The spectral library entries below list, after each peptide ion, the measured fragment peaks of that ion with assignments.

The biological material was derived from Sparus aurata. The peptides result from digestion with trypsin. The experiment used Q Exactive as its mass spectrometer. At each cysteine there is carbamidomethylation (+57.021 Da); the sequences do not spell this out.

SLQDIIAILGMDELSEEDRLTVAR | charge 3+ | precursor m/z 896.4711
185.127 5 internal IA
199.179 4
201.122 22 b2
211.142 4
218.148 4
226.080 6
227.064 7
228.132 4
229.117 6 internal DI
242.148 7 internal LQ
244.091 38 internal QD
251.100 4
260.195 4
286.101 8
298.137 4
298.210 7 internal IIA
311.169 5 b3-18
329.179 16 b3
340.147 4
342.199 5 internal DII
357.174 21 internal LQD
358.229 6 y6^2+
399.184 9
411.222 5
413.236 7 internal DIIA
417.197 5
426.195 12 b4-18
444.205 40 b4
453.231 6
470.258 5 internal LQDI
524.268 5
529.293 11 a5
539.278 11 b5-18
557.288 15 b5
559.352 4 y5
628.326 4
644.841 8 y11^2+
652.362 5 b6-18
670.373 6 b6
709.362 31 y12^2+
715.451 17 y6
723.397 4 b7-18
741.410 10 b7
766.874 6 y13^2+
832.392 10 y14^2+
854.492 4 b8
860.905 95 y15^2+
917.446 55 y16^2+
965.483 4 y17-17^2+
973.989 49 y17^2+
1000.999 4 y18-17^2+
1009.507 95 y18^2+
1057.042 4 y19-18^2+
1066.048 100 y19^2+
1122.591 21 y20^2+
1158.569 6 y10-17
1177.565 5
1180.103 34 y21^2+
1235.620 6 y22-17^2+
1244.133 11 y22^2+
1276.642 9
1333.651 4
1703.784 4 y15-17
1704.784 4 y15-17 isotope
Est. probability: 99%

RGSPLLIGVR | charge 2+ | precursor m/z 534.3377
74.060 6
84.044 12
84.081 15
86.096 100 immonium L/I
87.055 4
88.039 4
101.071 7
102.055 11
104.053 4
110.071 15
112.087 9 immonium R-17
115.086 5
120.080 22
127.086 8
129.102 19 internal GV-28
130.086 7
136.075 35
143.117 6 internal IG-28
147.112 11
155.080 5
157.096 5 internal GV
157.107 10 y1-18
158.091 9 y1-17
159.090 4
171.112 6 internal IG
173.127 11
175.118 46 y1
183.148 4
185.164 4
197.102 3 b2-17
199.070 4
201.122 7
218.148 5
226.081 4
237.133 5
244.091 4
258.159 4
288.201 10
300.117 4
314.180 9 y3-17
319.209 6
331.204 5 y3
336.200 4
338.179 5
427.264 3 y4-17
500.352 8
511.293 5 b5
519.329 6
525.336 8
525.822 55 prec-17^2+
624.379 10 b6
637.410 10
661.398 8
709.466 5 a7
735.371 5
737.462 5 b7
767.510 5 y7
782.353 4
794.482 7 b8
865.556 9 a9
893.550 5 b9
911.560 9 y9
955.455 4
1008.610 5
Est. probability: 99%